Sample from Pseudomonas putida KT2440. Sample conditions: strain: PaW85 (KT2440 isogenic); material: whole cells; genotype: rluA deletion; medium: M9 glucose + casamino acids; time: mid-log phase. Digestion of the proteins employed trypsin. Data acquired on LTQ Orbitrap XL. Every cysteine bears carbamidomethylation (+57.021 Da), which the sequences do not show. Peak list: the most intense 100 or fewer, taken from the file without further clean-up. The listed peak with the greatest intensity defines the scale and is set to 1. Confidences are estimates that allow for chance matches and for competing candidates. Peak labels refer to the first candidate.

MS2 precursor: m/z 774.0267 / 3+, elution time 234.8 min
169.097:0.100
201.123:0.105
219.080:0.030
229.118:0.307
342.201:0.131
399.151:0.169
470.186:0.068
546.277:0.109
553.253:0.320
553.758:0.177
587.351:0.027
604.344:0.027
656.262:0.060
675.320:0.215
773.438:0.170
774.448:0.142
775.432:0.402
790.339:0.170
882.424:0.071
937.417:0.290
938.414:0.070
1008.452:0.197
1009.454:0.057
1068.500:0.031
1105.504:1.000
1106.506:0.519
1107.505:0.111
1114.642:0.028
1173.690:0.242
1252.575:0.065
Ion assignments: 169.097 internal AP; 201.123 a2; 229.118 b2; 342.201 b3; 399.151 internal PEGD; 470.186 internal PEGDA; 546.277 y4; 553.253 y9^2; 553.758 y9^2 13C; 656.262 internal PEGDAW; 675.320 y5; 790.339 y6; 882.424 b9; 937.417 y7; 938.414 y7 13C; 1008.452 y8; 1009.454 y8 13C; 1068.500 b10; 1105.504 y9; 1106.506 y9 13C; 1107.505 y9 13C2; 1252.575 y10
Proposed peptides:
1. VELAPEGDAWFPAFDEGQWR (secure, 99%)
Monoisotopic mass: 2319.0596 Da | Intensity explained: 80% | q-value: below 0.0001 | Protein: Dihydrofolate reductase (folA, Q88CP8) | Residues the ladder does not order: V1-E2, A4-A9, G17-R20